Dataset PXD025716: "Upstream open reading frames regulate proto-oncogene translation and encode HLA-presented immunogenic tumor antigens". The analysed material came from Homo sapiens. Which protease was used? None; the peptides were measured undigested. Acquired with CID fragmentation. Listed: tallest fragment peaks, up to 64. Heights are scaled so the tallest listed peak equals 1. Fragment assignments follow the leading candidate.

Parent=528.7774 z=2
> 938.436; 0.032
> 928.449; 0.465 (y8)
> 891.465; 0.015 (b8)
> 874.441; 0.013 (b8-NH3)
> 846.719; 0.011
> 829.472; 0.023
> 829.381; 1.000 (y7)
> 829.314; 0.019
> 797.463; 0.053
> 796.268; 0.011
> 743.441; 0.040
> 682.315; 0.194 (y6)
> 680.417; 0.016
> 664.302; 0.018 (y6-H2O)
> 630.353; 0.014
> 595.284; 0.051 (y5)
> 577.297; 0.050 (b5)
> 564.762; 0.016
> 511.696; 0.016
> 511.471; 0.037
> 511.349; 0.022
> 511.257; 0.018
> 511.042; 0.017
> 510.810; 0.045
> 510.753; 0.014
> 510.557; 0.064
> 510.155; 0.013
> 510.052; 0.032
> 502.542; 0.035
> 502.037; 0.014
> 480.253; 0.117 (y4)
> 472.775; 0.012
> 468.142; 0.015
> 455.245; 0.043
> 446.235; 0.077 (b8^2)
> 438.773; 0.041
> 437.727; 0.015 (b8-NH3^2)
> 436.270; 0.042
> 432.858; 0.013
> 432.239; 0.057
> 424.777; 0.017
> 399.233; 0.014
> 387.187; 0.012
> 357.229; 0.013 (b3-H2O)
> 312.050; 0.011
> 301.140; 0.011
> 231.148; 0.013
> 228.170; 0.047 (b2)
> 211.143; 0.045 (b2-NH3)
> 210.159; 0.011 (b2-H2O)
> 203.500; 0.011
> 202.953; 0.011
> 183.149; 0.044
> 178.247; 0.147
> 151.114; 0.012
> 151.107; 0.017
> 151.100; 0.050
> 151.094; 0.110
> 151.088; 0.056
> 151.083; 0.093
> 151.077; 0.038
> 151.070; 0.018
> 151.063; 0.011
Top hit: KVFSDRSAF
Reliability: firm
Molecular formula: C48H73N13O14
Organism: Homo sapiens
Order not shown by the fragments: R6-A8